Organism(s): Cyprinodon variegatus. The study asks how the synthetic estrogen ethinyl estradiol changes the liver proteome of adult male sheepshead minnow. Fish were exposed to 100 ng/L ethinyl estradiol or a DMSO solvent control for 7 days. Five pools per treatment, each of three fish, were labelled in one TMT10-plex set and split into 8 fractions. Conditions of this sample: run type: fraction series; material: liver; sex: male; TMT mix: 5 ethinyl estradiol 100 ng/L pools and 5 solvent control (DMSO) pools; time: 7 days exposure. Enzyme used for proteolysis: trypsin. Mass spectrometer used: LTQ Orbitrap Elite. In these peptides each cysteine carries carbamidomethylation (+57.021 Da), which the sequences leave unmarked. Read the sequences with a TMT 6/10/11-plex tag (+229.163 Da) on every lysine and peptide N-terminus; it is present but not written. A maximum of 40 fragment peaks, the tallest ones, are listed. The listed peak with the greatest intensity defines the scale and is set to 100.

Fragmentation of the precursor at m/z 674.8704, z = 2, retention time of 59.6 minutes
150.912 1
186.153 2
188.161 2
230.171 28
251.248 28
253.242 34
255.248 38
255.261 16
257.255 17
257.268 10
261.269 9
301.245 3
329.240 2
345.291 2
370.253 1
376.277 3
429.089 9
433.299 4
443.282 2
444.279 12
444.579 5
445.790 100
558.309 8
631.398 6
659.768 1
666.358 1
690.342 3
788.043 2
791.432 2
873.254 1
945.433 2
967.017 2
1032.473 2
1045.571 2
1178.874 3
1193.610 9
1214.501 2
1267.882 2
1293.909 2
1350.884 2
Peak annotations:
- y1 +K, 376.277
- y2 +G, 433.299
- y4 +PT, 631.398
- y5 +C, 791.432
- b1 +V, 329.240
- b2 +N, 443.282
- b3 +D, 558.309
- a1, 301.245
- parent-NH3 2+, 666.358
- whole tag, 230.171
Proposed peptides:
1) VNDCPTGK, 0.90
Molecular formula: C51[13C]8H99N13[15N]2O18S; Calculated monoisotopic mass: 1347.7222 Da; From protein: Rapunzel 4 (A0A3Q2CU70)